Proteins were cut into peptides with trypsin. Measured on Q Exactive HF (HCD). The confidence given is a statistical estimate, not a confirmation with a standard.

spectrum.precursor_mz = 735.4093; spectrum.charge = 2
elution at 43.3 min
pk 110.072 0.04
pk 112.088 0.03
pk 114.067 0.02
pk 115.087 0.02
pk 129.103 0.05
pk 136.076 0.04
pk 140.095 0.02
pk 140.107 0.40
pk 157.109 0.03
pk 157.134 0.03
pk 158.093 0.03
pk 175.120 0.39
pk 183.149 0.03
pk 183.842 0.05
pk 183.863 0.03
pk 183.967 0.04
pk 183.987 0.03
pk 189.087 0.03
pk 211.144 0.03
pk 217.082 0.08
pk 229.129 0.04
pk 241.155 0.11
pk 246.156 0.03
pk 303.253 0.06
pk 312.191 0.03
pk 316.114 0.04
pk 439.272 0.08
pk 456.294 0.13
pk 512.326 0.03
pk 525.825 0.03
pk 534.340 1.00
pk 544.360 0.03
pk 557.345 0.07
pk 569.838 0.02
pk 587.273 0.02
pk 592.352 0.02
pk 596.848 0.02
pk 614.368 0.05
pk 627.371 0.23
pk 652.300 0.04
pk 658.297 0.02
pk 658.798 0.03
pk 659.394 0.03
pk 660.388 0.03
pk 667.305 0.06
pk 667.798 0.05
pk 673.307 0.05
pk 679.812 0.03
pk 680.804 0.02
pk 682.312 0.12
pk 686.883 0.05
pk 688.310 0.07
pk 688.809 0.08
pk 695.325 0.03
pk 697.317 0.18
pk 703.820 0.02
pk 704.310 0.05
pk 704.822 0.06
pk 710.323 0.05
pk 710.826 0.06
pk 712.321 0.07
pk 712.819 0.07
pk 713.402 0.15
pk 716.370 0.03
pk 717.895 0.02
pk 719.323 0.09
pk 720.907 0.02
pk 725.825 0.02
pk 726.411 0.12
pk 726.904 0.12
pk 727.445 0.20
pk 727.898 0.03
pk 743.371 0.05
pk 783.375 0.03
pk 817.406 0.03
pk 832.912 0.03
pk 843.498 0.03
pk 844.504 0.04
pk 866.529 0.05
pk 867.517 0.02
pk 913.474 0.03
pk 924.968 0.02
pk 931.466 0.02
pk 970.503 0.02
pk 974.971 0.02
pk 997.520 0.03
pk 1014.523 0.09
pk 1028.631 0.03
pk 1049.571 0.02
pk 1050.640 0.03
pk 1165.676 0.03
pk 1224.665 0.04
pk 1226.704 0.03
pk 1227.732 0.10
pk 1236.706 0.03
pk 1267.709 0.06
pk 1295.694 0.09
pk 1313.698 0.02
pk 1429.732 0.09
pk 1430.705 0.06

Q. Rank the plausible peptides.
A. SEADK[Propionyl]RGLTPLAR (confidence 90%)

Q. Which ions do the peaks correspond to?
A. Imm-R-NH3 112.088, y1-H2O 157.109, y1-NH3 158.093, y1 175.120, int PL-CO 183.149, a2 189.087, int PL 211.144, b2 217.082, y2-NH3 229.129, y2 246.156, int LTP 312.191, int EAD 316.114, y4-NH3 439.272, y4 456.294, y9-NH3²⁺ 525.825, y9²⁺ 534.340, y5 557.345, b5 587.273, y11²⁺ 627.371, precursor-H2O²⁺ 726.411, precursor-NH3²⁺ 726.904, y7 727.445, b6 743.371, b7-NH3 783.375, y8-NH3 866.529, b8 913.474, b9 1014.523, y9-NH3 1050.640, y10-NH3 1165.676, b11 1224.665, y11-NH3 1236.706, a12 1267.709, b12 1295.694

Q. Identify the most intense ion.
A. That's y9²⁺ at m/z 534.340, in other words the last 9 residues (KRGLTPLAR), charge 2+.

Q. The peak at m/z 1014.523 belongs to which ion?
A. m/z 1014.523 corresponds to b9, i.e. the first 9 residues (SEADKRGLT), charge 1+.